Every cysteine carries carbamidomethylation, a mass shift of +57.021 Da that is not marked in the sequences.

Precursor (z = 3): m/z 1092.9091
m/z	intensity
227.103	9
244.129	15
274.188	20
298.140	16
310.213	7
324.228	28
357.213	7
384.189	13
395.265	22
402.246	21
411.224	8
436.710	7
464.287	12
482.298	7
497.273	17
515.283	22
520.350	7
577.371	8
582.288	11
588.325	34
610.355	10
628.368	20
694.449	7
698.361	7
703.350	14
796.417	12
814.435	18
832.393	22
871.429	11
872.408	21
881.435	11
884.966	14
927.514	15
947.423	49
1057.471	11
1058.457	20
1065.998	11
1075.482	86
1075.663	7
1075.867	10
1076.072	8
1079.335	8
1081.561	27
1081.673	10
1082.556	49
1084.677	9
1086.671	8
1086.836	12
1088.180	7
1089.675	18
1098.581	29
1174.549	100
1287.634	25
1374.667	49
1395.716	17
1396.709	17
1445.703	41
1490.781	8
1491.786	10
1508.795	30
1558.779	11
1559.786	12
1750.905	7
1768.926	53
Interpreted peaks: 227.103 -> internal-PE; 244.129 -> b3; 274.188 -> y2; 298.140 -> internal-PEA; 324.228 -> internal-LPL; 357.213 -> b4; 395.265 -> internal-ALPL; 402.246 -> y3; 411.224 -> internal-PEAL; 482.298 -> internal-PLLAS; 497.273 -> b6-H2O; 515.283 -> b6; 588.325 -> y4; 610.355 -> b7-H2O; 628.368 -> b7; 703.350 -> y5; 796.417 -> b9-H2O; 814.435 -> b9; 832.393 -> y6; 884.966 -> y15++; 927.514 -> b10; 947.423 -> y7; 1057.471 -> y8-H2O; 1058.457 -> y8-NH3; 1075.482 -> y8; 1081.561 -> b12-NH3; 1098.581 -> b12; 1174.549 -> y9; 1287.634 -> y10; 1374.667 -> y11; 1395.716 -> b15; 1396.709 -> b15 M+1; 1445.703 -> y12; 1490.781 -> b16-H2O; 1491.786 -> b16-H2O M+1; 1508.795 -> b16; 1558.779 -> y13; 1559.786 -> y13 M+1; 1750.905 -> y15-H2O; 1768.926 -> y15
Proposed sequence: TAAISALGELGNPEALPLLASLVQDEDWQVR
Certainty: almost certain, 99%
Could also be: none
Formula: C145H234N38O48; Monoisotopic mass: 3275.7038 Da; Mass error: +0.5 ppm; Explained intensity: 77%; Bonds covered: 21 of 30; Protein match: Sll1663 protein (sll1663, P72807); Protein's organism: Synechocystis sp.

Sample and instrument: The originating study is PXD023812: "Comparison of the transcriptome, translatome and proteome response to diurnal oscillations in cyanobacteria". The sample was taken from Synechocystis sp. PCC 6803 substr. GT-I. The study asks why oscillating transcription under day-night cycles does not translate into oscillating protein levels in cyanobacteria. Synechocystis sp. PCC 6803 was grown in a turbidostat photobioreactor under an artificial sinusoidal day-night light regime and sampled at five diurnal time points in duplicate. The runs are the shotgun proteomics layer of a transcriptome, translatome and proteome comparison. Sample conditions: strain: PCC 6803 substrain GT-I; material: cells; medium: BG-11; setting: turbidostat photobioreactor, artificial day-night light regime, 7% CO2. Protease: trypsin. Instrument and fragmentation method: Q Exactive HF, HCD.